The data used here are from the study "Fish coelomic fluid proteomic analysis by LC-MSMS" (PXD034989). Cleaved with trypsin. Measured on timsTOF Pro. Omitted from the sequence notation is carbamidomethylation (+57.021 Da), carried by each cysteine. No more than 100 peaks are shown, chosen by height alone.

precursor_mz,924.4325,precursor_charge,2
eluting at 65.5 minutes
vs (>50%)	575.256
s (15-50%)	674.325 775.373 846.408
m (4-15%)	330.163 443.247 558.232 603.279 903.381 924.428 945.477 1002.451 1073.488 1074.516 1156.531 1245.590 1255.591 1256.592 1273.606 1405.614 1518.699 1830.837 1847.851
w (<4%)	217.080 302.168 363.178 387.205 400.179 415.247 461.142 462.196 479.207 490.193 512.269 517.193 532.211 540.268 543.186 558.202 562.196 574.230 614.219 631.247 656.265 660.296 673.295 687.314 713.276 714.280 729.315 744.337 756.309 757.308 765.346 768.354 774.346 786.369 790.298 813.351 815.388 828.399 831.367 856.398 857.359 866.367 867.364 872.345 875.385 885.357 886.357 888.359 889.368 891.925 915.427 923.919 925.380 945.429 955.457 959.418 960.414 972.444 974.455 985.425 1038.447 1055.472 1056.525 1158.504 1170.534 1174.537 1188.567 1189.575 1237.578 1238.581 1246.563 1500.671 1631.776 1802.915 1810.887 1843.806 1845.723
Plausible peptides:
* TDILCGNEVATVPDMGR: 99%
Modified residues: only the fixed ones
Chemical formula: C75H126N22O28S2
Mass error: -2.6 ppm
Matched intensity: 80%
Backbone bonds with an ion: 12 of 16
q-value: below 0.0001
Measured neutral mass: 1846.850 Da
Order taken from the database: T1-D2, P13-D14, M15-R17
Annotated peaks:
y_3: 363.18
y_5: 575.26
y_6: 674.33
y_7: 775.37
y_8: 846.41
y_9: 945.48
y_10: 1074.52
y_11: 1188.57
y_12: 1245.59
y_13: 1405.61
y_14: 1518.70
y_15: 1631.78
b_2: 217.08
b_3: 330.16
b_4: 443.25
b_5: 603.28
b_6: 660.30
b_7: 774.35
b_8: 903.38
b_9: 1002.45
b_10: 1073.49
b_11: 1174.54
b_12: 1273.61
y_5-NH3: 558.23
y_8-H2O: 828.40
y_14-H2O: 1500.67
b_9-NH3: 985.43
b_10-H2O: 1055.47
b_11-H2O: 1156.53
b_12-H2O: 1255.59
a_3: 302.17
a_8: 875.39
a_9: 974.46
prec-H2O++: 915.43
prec++: 924.43
prec: 1847.85
int. ILC: 387.21
int. GNEV: 400.18
int. CGNE: 461.14
y_11 isotope: 1189.58
b_12-H2O isotope: 1256.59